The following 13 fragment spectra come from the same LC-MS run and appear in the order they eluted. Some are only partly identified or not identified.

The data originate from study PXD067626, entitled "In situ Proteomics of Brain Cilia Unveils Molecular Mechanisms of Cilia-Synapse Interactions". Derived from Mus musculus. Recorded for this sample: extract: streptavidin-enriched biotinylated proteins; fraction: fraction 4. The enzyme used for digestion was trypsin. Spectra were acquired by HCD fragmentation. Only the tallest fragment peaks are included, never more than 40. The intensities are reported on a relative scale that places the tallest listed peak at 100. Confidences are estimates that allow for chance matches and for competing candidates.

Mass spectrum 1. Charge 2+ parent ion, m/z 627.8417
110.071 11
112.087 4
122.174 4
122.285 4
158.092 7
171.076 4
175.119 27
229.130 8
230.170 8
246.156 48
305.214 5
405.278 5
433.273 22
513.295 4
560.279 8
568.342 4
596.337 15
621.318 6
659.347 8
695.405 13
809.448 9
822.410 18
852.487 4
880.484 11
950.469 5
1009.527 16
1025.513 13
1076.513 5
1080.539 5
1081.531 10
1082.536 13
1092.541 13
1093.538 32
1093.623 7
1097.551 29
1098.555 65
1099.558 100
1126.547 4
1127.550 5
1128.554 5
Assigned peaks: y1 = 175.119; y2 = 246.156; y6 = 560.279; y7 = 659.347; y8 = 822.410; b1 = 433.273; b2 = 596.337; b3 = 695.405; b5 = 809.448; b6 = 880.484; b7 = 1009.527; y1-NH3 = 158.092; y2-NH3 = 229.130; a1 = 405.278; a2 = 568.342; a6 = 852.487; imm R-NH3 = 112.087; cleaved tag = 305.214
Possible sequences:
1. (+304.21)-QYVGGAEAR	high
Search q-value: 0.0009; Protein: Streptavidin (P22629); Stretches of unproven order: none

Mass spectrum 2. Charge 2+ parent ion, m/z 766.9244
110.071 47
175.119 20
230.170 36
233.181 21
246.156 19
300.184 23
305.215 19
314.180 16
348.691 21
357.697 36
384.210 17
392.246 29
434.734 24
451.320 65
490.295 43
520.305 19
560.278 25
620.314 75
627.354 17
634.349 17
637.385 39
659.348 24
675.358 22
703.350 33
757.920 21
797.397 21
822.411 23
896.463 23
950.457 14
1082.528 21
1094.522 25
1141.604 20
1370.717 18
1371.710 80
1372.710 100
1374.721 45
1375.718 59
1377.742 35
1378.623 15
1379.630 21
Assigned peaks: nothing assigned
Possible sequences: not identified

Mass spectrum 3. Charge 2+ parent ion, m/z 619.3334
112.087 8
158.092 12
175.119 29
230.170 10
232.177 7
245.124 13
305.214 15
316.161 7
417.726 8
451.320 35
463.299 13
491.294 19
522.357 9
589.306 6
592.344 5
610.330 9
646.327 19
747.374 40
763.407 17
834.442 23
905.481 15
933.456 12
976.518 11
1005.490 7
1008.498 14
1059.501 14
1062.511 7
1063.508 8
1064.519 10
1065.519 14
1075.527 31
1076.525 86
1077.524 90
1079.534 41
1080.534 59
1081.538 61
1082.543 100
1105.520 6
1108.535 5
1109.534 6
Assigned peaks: y1 = 175.119; y7 = 589.306; y8 = 646.327; y9 = 747.374; b1 = 491.294; b2 = 592.344; b5 = 763.407; b6 = 834.442; b7 = 905.481; b8 = 976.518; y1-NH3 = 158.092; y2-NH3 = 245.124; y3-NH3 = 316.161; a1 = 463.299; precursor-H2O(2+) = 610.330; imm R-NH3 = 112.087; cleaved tag = 305.214
Possible sequences:
1. (+304.21)-WTGGGAAASR	high
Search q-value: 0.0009; Protein: Protease 1 (P15636); Stretches of unproven order: none

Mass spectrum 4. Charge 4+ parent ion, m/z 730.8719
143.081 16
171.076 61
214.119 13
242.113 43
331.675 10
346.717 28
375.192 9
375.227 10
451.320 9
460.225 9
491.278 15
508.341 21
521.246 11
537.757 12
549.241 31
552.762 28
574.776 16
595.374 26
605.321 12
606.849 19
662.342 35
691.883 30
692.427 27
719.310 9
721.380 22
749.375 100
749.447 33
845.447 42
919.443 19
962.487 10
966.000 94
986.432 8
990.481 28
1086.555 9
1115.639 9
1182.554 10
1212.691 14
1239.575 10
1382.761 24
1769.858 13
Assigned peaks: y1 = 451.320; y2 = 508.341; y3 = 595.374; y4 = 692.427; y4(2+) = 346.717; y5 = 749.447; y5(2+) = 375.227; y9 = 1115.639; y10 = 1212.691; y10(2+) = 606.849; y12 = 1382.761; y12(2+) = 691.883; y15(2+) = 845.447; y18(2+) = 966.000; y21(2+) = 1086.555; b2 = 491.278; b3 = 605.321; b4 = 662.342; b5 = 749.375; b7 = 919.443; b8 = 990.481; a5 = 721.380; a8 = 962.487; int P(+15.99)G-CO = 143.081; int P(+15.99)G = 171.076; int P(+15.99)GA = 242.113; int P(+15.99)GAP(+15.99)GH = 549.241
Possible sequences:
1. (+304.21)-GENGSP(+15.99)GAP(+15.99)GAP(+15.99)GHP(+15.99)GPP(+15.99)GPVGPSGK(+304.21)	medium

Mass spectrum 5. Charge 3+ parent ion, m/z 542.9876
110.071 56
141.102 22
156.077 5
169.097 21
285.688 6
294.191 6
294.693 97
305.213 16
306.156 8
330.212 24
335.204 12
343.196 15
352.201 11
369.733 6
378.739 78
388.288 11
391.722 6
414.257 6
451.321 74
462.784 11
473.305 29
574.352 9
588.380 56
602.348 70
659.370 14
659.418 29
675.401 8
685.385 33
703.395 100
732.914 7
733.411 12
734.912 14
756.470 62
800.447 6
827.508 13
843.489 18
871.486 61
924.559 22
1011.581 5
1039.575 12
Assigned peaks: y1 = 451.321; y2 = 588.380; y2(2+) = 294.693; y3 = 659.418; y3(2+) = 330.212; y4 = 756.470; y4(2+) = 378.739; y5 = 827.508; y5(2+) = 414.257; y6 = 924.559; y6(2+) = 462.784; b2 = 473.305; b3 = 602.348; b4 = 703.395; b5 = 800.447; b6 = 871.486; b8 = 1039.575; b4-H2O = 685.385; a3 = 574.352; a4 = 675.401; a6 = 843.489; a8 = 1011.581; int PA-CO = 141.102; int PA = 169.097; int PAH = 306.156; imm H = 110.071; cleaved tag = 305.213
Possible sequences:
1. (+304.21)-PAETPAPAHK(+304.21)	high
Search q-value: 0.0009; Protein: Dihydrolipoyllysine-residue succinyltransferase component of 2-oxoglutarate dehydrogenase complex, mitochondrial (Dlst, Q9D2G2); Stretches of unproven order: P1-A2

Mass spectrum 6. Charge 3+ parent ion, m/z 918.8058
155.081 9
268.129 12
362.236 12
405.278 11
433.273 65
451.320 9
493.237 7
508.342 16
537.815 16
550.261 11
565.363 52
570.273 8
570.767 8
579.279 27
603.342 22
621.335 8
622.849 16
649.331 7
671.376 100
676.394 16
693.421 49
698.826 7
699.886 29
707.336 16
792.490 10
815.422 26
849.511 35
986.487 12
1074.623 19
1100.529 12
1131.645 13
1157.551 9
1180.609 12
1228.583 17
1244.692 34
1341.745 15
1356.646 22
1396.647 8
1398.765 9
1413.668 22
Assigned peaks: y1 = 451.320; y2 = 508.342; y3 = 565.363; y4 = 693.421; y5 = 792.490; y6 = 849.511; y8 = 1074.623; y8(2+) = 537.815; y9 = 1131.645; y10 = 1244.692; y10(2+) = 622.849; y11 = 1341.745; y11(2+) = 671.376; y12 = 1398.765; y12(2+) = 699.886; b1 = 362.236; b2 = 433.273; b4 = 603.342; b6 = 815.422; b8 = 986.487; b9 = 1100.529; b10 = 1157.551; b11 = 1228.583; b12 = 1356.646; b13 = 1413.668; y4-NH3 = 676.394; b13-NH3 = 1396.647; a2 = 405.278; int GP = 155.081; int P(+15.99)GP = 268.129; int PP(+15.99)GPQ = 493.237; int PP(+15.99)GPQG = 550.261
Possible sequences:
1. (+304.21)-GAP(+15.99)GPDGNNGAQGPP(+15.99)GPQGVQGGK(+304.21)	medium

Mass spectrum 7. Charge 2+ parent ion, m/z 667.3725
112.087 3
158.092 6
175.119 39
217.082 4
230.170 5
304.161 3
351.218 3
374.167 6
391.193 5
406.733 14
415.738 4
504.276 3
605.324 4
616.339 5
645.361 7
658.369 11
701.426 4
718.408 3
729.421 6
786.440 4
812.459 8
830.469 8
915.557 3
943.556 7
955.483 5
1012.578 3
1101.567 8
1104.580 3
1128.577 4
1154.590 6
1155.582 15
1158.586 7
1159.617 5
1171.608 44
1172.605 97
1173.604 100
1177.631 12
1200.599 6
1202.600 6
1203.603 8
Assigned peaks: y1 = 175.119; y2 = 304.161; y3 = 391.193; y4 = 504.276; y5 = 605.324; y6 = 718.408; b3 = 616.339; b4 = 729.421; b5 = 830.469; b5(2+) = 415.738; b6 = 943.556; b8 = 1159.617; y1-NH3 = 158.092; y3-NH3 = 374.167; y8-NH3 = 955.483; b5-H2O = 812.459; b5-H2O(2+) = 406.733; b7-H2O = 1012.578; a4 = 701.426; a6 = 915.557; precursor-H2O(2+) = 658.369; imm R-NH3 = 112.087
Possible sequences:
1. (+304.21)-GH(+15.99)TLTLSER	medium

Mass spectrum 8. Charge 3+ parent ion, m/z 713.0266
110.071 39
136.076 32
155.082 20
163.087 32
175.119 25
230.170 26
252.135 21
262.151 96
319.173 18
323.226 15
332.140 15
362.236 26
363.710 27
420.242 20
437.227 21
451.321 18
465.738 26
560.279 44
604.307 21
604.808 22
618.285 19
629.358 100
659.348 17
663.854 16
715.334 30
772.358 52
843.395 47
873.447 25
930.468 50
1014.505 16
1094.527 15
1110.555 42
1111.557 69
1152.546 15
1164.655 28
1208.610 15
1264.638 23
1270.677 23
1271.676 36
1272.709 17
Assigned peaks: y1 = 175.119; y3 = 319.173; y6 = 618.285; y7 = 715.334; y8 = 772.358; y9 = 843.395; y12 = 1110.555; y13(2+) = 604.307; y14 = 1264.638; b1 = 362.236; b4 = 629.358; b6 = 873.447; b7 = 930.468; int GPP = 252.135; y13(2+) 13C = 604.808
Possible sequences:
1. (+304.21)-GPP(+15.99)GPM(+15.99)GPPGLAGPP(+15.99)GESGR	low
2. (+304.21)-GPP(+15.99)GP(+15.99)MGPPGLAGPP(+15.99)GESGR	very low

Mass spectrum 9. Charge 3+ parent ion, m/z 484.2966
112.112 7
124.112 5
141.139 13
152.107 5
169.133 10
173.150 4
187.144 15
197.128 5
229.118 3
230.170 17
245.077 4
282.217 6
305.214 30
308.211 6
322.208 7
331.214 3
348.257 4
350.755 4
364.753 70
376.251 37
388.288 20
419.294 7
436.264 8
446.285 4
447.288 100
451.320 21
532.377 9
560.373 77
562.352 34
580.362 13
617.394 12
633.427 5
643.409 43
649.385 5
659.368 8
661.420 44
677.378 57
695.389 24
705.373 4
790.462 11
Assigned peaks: nothing assigned
Possible sequences: unknown

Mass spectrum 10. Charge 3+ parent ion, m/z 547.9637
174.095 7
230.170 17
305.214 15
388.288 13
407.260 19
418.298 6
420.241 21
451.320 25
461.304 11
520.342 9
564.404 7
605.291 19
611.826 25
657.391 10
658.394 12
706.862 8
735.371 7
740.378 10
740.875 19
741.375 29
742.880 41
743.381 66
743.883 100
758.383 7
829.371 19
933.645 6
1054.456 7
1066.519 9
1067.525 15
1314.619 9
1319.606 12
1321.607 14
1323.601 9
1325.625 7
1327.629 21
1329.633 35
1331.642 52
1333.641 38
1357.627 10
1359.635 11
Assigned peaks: nothing assigned
Possible sequences: unidentified

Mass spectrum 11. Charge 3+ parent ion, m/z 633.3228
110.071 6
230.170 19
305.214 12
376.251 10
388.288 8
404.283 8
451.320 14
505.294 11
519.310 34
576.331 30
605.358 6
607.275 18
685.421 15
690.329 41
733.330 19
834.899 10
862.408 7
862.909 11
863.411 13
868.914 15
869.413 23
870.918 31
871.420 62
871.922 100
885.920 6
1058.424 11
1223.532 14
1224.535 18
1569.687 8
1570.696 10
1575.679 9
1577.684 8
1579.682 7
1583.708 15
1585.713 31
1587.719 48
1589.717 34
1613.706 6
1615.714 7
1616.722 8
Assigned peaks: y1 = 451.320; y3 = 685.421; y8(2+) = 690.329; b1 = 404.283; b2 = 519.310; cleaved tag = 305.214
Possible sequences:
1. (+304.21)-VDWQENDFSK(+304.21) and a sodium ion in place of a proton (+21.982 Da), position not fixed by the fragments	low

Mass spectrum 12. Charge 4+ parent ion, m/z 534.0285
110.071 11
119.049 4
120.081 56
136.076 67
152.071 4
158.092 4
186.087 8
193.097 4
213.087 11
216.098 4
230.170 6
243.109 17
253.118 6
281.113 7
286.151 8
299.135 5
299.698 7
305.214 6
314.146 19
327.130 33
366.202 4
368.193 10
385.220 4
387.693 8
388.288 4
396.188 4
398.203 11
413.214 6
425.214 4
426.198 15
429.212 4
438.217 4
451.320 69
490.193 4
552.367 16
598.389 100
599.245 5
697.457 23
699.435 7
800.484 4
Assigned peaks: y1 = 451.320; y2 = 598.389; y2(2+) = 299.698; y3 = 697.457; b3 = 243.109; b4 = 314.146; b5 = 413.214; b5-NH3 = 396.188; a4 = 286.151; a5 = 385.220; int AN-CO = 158.092; int AN = 186.087; int PD = 213.087; int TN = 216.098; int PDN = 327.130; int PDNV = 426.198; int NYPD = 490.193; imm F = 120.081; imm Y = 136.076; cleaved tag = 305.214
Possible sequences:
1. GANAVGYTNYPDNVVFK(+304.21)	fairly high
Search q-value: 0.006; Stretches of unproven order: G1-N3, G6-V14

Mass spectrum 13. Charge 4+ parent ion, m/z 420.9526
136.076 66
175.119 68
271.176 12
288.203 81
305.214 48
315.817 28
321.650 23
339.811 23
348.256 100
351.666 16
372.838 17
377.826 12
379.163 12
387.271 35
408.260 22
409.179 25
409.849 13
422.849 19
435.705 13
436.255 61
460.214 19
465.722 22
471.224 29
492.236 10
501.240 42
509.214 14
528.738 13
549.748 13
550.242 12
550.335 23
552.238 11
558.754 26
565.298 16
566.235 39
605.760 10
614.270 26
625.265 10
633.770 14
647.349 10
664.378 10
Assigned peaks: y1 = 175.119; y2 = 288.203; y3 = 387.271; y4 = 550.335; y5 = 664.378; y6(2+) = 409.179; y7(2+) = 465.722; y8(2+) = 501.240; y9(2+) = 558.754; b1 = 436.255; b2 = 565.298; y2-NH3 = 271.176; y5-NH3 = 647.349; y8-H2O(2+) = 492.236; y9-H2O(2+) = 549.748; y9-NH3(2+) = 550.242; y10-H2O(2+) = 614.270; a1 = 408.260; imm Y = 136.076; cleaved tag = 305.214
Possible sequences:
1. (+304.21)-MEDALDNYVIR with a calcium ion in place of two protons (+37.947 Da); the site is not settled	fairly high
Protein: Propionyl-CoA carboxylase alpha chain, mitochondrial (Pcca, Q91ZA3)